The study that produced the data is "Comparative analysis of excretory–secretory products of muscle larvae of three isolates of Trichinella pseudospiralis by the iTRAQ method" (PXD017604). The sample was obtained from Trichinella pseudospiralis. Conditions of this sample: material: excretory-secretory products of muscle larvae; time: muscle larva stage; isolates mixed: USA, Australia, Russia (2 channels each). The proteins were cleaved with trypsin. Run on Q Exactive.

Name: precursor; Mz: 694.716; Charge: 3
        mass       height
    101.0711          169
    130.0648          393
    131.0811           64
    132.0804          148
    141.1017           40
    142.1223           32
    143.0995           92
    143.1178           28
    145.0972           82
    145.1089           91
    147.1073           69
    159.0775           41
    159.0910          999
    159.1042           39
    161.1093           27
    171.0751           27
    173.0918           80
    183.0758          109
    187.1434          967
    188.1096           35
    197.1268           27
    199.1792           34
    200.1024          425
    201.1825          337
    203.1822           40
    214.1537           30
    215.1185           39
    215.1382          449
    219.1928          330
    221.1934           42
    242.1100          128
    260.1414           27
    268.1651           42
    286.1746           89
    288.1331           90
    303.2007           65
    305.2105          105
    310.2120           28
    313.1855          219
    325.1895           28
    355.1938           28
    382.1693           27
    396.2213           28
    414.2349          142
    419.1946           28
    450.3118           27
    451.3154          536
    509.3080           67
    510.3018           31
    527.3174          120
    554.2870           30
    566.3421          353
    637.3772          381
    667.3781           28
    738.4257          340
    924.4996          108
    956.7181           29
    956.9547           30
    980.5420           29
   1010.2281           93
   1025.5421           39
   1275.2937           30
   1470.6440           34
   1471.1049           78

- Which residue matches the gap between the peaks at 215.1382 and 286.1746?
  The spacing comes out at 71.0364. That corresponds to alanine (A), residue mass 71.0371.

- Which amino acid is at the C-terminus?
  K, lysine.

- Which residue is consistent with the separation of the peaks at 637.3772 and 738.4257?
  The observed gap, 101.0485, agrees with the residue mass of threonine (T), 101.0477.

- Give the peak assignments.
  immonium Q at 101.0711 | internal SA-CO at 131.0811 | internal AT-CO at 145.0972 | internal SA at 159.0775 | immonium W at 159.0910 | internal AT at 173.0918 | a_2 at 187.1434 | b_2-H2O at 197.1268 | internal AQ at 200.1024 | b_2 at 215.1382 | b_3-H2O at 268.1651 | b_3 at 286.1746 | internal TW at 288.1331 | tag ion at 305.2105 | internal IAQ at 313.1855 | b_4-H2O at 396.2213 | b_4 at 414.2349 | y_1 at 451.3154 | b_5-H2O at 509.3080 | b_5 at 527.3174 | y_2 at 566.3421 | y_3 at 637.3772 | y_4 at 738.4257 | y_5 at 924.4996 | y_6 at 1025.5421

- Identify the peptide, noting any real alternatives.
  1) TIAQIISATSATWTADK[iTRAQ8plex] - confident

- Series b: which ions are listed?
  b2, b3, b4 and b5.

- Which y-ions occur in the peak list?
  y1, y2, y3, y4, y5 and y6.

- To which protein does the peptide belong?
  Deoxyribonuclease-2-alpha (DNASE2, A0A0V1JJE5), residues 659 to 675 (shared; other genes: 1).

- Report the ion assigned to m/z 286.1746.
  That's b_3 at m/z 286.1746, in other words the first 3 residues (TIA), charge 1+.